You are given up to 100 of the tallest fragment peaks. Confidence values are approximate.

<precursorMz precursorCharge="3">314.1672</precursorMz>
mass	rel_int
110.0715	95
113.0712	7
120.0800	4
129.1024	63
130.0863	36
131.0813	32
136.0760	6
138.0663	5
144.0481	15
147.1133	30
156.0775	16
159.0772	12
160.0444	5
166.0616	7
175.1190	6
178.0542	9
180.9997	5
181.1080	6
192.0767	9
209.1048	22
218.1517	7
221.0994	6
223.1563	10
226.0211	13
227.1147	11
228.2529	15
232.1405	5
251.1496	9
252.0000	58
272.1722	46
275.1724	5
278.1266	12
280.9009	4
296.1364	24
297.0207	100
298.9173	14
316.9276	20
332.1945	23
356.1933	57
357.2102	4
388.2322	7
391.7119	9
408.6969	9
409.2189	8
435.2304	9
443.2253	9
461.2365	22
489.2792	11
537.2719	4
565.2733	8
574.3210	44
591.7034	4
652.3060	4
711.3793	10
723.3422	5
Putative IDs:
1) ASAHLEGGAK	almost certain, 99%
Theoretical neutral mass: 939.4774 Da
Precursor mass error: +2.5 ppm
Explained intensity: 56%
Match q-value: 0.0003
Source protein: Glyceraldehyde-3-phosphate dehydrogenase (LOC112463661, A0A6J1QTZ3)
Residues: 105-114
Order taken from the database: none
Assigned peaks:
110.0715  imm(H)
129.1024  y1-H2O
130.0863  y1-NH3
131.0813  a2
147.1133  y1
159.0772  b2
181.1080  AH-CO internal
209.1048  AH internal
218.1517  y2
223.1563  HL-CO internal
251.1496  HL internal
275.1724  y3
278.1266  SAH-H2O internal
296.1364  SAH internal
332.1945  y4
356.1933  y7(2+)
391.7119  y8(2+)
409.2189  SAHL internal
435.2304  y9(2+)
443.2253  y5-H2O
461.2365  y5
574.3210  y6
711.3793  y7
723.3422  b8

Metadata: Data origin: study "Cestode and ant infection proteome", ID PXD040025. Sample organism: Temnothorax nylanderi. The protease used was trypsin. The peptide ions were fragmented by HCD; the mass spectrometer was Q Exactive HF.